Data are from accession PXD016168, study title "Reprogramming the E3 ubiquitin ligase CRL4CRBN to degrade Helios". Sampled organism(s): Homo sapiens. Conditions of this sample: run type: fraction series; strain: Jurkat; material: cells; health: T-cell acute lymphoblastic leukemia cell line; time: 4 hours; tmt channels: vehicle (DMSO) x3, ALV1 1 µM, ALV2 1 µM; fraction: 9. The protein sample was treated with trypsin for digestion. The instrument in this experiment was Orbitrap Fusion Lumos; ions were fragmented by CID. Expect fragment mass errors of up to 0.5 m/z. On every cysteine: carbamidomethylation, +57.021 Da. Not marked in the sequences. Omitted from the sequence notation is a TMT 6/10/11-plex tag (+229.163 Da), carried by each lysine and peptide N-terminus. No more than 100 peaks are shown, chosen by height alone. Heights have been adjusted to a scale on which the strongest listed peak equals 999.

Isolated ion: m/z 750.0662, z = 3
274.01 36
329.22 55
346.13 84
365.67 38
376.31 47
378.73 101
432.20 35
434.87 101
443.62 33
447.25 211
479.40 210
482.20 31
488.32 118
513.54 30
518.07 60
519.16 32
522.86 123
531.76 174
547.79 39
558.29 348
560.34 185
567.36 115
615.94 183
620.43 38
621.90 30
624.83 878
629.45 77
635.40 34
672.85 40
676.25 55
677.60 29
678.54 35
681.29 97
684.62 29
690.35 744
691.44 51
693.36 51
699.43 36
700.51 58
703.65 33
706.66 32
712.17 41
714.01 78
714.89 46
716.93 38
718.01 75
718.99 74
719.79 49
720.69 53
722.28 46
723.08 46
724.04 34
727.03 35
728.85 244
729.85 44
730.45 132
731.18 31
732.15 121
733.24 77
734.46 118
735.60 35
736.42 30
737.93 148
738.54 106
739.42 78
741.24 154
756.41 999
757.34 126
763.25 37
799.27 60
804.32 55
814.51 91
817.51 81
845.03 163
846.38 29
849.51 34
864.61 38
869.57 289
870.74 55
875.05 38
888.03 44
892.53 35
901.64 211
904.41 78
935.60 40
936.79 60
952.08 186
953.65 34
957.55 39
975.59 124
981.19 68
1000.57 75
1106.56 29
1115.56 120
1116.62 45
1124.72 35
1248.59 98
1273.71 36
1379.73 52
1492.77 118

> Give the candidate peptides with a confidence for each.
VTQATSSASADMLPVITGNR
Match probability: 0.99

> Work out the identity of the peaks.
756.41: y7
624.83: b11²⁺
690.35: b12²⁺
558.29: y10²⁺ or b3
869.57: y8
901.64: b16²⁺
447.25: y4
560.34: y5
615.94: b11-H2O²⁺
531.76: b9²⁺
845.03: b15²⁺
737.93: b13-H2O²⁺
730.45: b5
757.34: y7 iso1
975.59: b8
1115.56: y10
488.32: b8²⁺
1492.77: b13
567.36: b10²⁺
378.73: y7²⁺
1248.59: b11
681.29: b12-H2O²⁺
346.13: y3
817.51: b6
629.45: b4
1000.57: y9
870.74: y8 iso1
1379.73: b12
672.85: y13²⁺
957.55: b8-H2O
1273.71: y12

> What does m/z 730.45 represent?
That's b5 at m/z 730.45, in other words the first 5 residues (VTQAT), charge 1+.

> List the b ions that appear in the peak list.
b4, b5, b6, b8, b9, b10, b11, b12, b13, b15 and b16.